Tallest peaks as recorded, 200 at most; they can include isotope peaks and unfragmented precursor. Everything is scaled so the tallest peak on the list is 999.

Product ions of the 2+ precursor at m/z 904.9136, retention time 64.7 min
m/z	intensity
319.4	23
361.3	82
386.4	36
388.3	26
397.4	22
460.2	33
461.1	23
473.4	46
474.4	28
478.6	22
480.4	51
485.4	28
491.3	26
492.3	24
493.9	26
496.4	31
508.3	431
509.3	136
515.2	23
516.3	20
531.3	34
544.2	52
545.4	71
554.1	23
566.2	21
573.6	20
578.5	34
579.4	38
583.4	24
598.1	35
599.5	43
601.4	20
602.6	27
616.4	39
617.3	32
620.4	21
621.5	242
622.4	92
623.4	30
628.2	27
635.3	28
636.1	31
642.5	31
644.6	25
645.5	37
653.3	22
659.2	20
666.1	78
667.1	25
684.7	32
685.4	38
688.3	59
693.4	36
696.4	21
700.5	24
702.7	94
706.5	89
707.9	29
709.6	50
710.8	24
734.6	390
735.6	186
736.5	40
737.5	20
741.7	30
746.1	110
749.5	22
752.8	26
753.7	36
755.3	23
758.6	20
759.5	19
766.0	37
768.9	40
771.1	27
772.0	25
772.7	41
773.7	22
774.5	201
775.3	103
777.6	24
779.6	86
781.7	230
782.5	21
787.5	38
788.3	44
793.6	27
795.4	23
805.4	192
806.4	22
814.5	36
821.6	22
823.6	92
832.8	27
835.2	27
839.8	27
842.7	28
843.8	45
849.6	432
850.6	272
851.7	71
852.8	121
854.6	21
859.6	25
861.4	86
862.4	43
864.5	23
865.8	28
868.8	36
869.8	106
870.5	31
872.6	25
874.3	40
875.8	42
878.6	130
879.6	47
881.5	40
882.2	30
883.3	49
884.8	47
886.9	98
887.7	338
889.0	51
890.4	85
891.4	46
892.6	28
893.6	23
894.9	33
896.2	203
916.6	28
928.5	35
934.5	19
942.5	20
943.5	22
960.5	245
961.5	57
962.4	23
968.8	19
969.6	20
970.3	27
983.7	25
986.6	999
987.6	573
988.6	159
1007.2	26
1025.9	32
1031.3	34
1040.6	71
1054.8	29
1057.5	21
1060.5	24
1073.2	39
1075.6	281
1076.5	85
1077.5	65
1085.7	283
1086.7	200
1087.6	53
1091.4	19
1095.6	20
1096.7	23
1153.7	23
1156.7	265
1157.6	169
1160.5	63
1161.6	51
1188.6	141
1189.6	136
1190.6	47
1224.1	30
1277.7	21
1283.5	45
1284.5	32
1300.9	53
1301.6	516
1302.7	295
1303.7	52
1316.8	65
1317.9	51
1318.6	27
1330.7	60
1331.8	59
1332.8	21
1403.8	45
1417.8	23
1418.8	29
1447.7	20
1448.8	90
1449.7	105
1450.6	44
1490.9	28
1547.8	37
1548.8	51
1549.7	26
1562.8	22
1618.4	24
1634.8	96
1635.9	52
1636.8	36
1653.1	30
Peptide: SC[Propionamide]GSSC[Carbamidomethyl]AVHDLIFWR, probability 0.90
Modified residues: propionamide on C2 and carbamidomethylation on C6; Monoisotopic mass: 1807.8134 Da; Error: -0.4 ppm; Cleavages seen: 13 of 14; Protein's organism: Mus musculus; Observed mass: 1807.813 Da; Residues whose order the peaks leave open: S1-C2
Fragment ions: y7 986.6, y7 M+1 987.6, b12 1301.6, y6 849.6, y3 508.3, y5 734.6, b12 M+1 1302.7, y8 1085.7, b10 1075.6, y6 M+1 850.6, y9 1156.7, b9 960.5, y4 621.5, precursor-H2O++ 896.2, y13++ 774.5, y8 M+1 1086.7, b8-H2O 805.4, y5 M+1 735.6, y9 M+1 1157.6, b11 1188.6, y3 M+1 509.3, y12++ 746.1, b14 1634.8, y11++ 702.7, y4 M+1 622.4, b13 1448.8, b10 M+1 1076.5, y2 361.3, y10 1316.8, b9 M+1 961.5, b14 M+1 1635.9, y10 M+1 1317.9, y11 1403.8, y13 1547.8, y12 1490.9, b6-H2O 635.3, y3-NH3 491.3, b4-H2O 388.3, b6 653.3, b8-H2O M+1 806.4, b10-H2O 1057.5, b9-H2O 942.5, y7-NH3 969.6

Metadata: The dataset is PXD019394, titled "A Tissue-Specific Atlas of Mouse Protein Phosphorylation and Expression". Sample source (organism): Mus musculus. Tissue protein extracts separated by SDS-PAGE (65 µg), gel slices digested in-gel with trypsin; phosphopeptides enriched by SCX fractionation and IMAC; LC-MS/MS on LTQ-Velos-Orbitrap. The sample: run type: fraction series; material: brain; extract: whole proteome, in-gel tryptic digest; fraction: 11. The digestion used trypsin. Spectra were acquired by CID fragmentation. Low-resolution MS/MS; allow 0.5 m/z on fragment masses.